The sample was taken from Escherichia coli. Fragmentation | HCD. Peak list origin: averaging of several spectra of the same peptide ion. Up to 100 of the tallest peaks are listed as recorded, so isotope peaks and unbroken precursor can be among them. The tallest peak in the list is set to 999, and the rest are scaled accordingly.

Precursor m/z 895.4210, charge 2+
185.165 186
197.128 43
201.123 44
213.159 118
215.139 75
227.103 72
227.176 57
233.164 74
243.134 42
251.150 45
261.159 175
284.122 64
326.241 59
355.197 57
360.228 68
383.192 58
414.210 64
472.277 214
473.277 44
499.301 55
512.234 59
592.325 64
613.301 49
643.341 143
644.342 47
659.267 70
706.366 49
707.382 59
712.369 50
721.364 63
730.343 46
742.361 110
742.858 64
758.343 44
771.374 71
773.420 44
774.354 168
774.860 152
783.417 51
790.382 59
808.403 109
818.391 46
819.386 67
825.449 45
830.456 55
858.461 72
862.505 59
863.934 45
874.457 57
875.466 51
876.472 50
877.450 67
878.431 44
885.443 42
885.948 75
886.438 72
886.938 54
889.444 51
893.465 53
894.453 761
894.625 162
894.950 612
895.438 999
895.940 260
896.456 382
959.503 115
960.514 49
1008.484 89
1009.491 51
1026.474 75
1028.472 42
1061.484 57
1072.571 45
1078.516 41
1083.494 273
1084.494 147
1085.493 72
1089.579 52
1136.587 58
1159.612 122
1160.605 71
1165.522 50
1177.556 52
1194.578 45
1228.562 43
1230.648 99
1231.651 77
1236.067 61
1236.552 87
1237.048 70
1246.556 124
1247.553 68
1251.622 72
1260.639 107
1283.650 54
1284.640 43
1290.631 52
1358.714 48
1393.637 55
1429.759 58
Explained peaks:
  643.341 y_6
  790.382 y_7 +M(+15.99)
  889.444 y_8 +V
  1165.522 y_10 +EM(+15.99)
  774.354 y_14++
  243.134 b_2 +EL
  825.449 y_8-CH4SO
  742.361 y_14-CH4SO++
  1083.494 b_10-CH4SO
  215.139 a_2
  644.342 y_6 13C
  742.858 y_14-CH4SO++ 13C
  774.860 y_14++ 13C
  1084.494 b_10-CH4SO 13C
  1085.493 b_10-CH4SO 13C2
Matches:
1) ELPEGVEM(+15.99)VM(+15.99)PGDNIK (very likely)
Elemental formula: C75H124N18O28S2
Matched intensity: 15%